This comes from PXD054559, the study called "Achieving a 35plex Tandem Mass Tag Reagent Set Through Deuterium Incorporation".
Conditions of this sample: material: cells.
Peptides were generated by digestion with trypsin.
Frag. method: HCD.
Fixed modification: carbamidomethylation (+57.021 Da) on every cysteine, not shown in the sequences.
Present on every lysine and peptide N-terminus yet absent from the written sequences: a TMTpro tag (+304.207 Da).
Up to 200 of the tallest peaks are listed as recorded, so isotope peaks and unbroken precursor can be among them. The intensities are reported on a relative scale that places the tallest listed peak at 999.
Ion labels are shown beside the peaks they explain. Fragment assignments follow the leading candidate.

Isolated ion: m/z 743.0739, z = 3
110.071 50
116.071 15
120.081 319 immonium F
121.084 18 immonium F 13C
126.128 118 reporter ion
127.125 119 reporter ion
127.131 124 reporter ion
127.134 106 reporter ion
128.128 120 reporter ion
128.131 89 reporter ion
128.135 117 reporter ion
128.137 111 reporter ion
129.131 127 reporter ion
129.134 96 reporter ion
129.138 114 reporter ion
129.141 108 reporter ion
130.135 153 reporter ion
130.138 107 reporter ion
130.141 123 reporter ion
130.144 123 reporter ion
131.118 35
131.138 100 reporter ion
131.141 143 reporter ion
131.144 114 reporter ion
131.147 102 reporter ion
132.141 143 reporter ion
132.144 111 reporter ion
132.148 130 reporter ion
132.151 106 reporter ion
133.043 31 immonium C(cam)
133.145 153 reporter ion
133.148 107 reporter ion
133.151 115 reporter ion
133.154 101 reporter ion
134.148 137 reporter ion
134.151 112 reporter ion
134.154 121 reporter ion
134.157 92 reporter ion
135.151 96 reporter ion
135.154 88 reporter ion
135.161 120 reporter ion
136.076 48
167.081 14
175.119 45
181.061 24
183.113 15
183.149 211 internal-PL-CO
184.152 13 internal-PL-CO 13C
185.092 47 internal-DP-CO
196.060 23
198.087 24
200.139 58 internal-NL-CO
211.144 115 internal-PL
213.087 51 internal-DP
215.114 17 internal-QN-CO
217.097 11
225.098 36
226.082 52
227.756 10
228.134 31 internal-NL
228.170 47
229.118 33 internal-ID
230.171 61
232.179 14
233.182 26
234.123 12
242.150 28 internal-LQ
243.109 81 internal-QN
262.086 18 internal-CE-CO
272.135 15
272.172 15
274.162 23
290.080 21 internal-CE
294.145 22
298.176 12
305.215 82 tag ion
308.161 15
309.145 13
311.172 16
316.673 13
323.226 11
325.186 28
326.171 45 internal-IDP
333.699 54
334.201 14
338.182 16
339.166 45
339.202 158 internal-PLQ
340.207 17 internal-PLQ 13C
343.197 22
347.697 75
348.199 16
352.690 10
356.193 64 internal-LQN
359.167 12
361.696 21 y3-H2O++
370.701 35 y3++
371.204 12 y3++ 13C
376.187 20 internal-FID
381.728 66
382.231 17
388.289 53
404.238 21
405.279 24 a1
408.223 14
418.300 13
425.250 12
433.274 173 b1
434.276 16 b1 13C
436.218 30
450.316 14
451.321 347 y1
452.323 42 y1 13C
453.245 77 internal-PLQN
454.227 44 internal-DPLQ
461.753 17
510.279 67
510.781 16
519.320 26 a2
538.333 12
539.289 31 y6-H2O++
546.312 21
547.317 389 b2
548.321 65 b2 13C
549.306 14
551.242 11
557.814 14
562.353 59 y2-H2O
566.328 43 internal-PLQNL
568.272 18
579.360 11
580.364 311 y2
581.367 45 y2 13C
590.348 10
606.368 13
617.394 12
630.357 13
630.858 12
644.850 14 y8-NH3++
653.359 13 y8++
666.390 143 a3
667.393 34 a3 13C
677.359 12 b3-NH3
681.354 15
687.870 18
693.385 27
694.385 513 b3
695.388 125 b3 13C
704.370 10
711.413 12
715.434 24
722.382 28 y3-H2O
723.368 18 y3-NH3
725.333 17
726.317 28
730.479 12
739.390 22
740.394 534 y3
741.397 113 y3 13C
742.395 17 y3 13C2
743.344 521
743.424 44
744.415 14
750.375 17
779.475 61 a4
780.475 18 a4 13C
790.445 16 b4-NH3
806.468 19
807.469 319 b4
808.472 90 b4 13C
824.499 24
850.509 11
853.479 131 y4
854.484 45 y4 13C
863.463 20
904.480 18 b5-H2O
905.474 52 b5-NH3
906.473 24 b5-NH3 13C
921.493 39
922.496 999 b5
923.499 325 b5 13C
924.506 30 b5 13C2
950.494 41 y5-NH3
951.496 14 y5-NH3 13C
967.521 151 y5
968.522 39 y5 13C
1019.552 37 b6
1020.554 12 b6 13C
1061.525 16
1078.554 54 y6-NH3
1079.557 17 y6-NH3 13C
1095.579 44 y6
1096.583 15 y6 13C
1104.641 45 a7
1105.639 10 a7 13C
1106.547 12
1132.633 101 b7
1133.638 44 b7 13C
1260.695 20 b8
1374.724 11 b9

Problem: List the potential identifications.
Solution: {"QNFIDPLQNLCEK": "very strong, 99%"}

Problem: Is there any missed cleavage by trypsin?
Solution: None were missed.

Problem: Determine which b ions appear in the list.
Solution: b1, b2, b3, b4, b5, b6, b7, b8 and b9.